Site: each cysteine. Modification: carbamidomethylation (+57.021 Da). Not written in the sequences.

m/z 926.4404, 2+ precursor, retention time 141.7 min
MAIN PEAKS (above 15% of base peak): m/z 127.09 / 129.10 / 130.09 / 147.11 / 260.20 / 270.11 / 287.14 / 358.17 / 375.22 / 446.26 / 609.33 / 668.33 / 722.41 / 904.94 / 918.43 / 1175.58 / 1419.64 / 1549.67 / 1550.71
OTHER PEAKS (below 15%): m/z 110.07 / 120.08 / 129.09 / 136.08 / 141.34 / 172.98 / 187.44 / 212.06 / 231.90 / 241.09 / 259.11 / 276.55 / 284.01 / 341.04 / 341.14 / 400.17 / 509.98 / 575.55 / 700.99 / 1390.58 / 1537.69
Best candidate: (+43.01)-DKFNECGHVLYADIK (prob. 95%)
Formula: C81H122N22O26S
Theoretical neutral mass: 1850.8621 Da
Protein's organism: Homo sapiens
Residues the ladder does not order: D1-K2, F3-E5, C6-V9
Annotation: {"110.07": "imm H", "120.08": "imm F", "129.10": "y1-H2O", "130.09": "y1-NH3", "136.08": "imm Y", "147.11": "y1", "260.20": "y2", "270.11": "b2-NH3", "287.14": "b2", "375.22": "y3", "446.26": "y4", "609.33": "y5", "722.41": "y6", "1175.58": "y10"}

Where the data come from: Sample organism: Homo sapiens. Conditions of this sample: strain: HEK293T; material: cells; method: Q Exactive, data-dependent MS/MS. The sample was digested using trypsin. Fragmented by HCD.